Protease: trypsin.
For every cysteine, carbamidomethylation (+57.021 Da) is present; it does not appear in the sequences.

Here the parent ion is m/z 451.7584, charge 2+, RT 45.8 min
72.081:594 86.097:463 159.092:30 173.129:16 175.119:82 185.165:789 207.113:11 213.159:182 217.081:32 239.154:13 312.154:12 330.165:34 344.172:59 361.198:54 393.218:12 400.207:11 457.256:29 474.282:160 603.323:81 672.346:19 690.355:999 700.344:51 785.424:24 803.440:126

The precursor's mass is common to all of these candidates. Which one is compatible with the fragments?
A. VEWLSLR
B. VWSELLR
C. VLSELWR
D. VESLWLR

Select C (VLSELWR). Match counts for b and y ions: 2 for A, 2 for B, 7 for C and 3 for D.

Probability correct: 99%
Identified fragments:
ion	m/z
y5	690.355
a2	185.165
imm V	72.081
imm L/I	86.097
b2	213.159
y3	474.282
y6	803.440
y1	175.119
y4	603.323
y2-NH3	344.172
y2	361.198
internal LSE	330.165
internal SE	217.081
imm W	159.092
y3-NH3	457.256
y6-H2O	785.424
y5-H2O	672.346
internal LSE-H2O	312.154
y6-H2O²⁺	393.218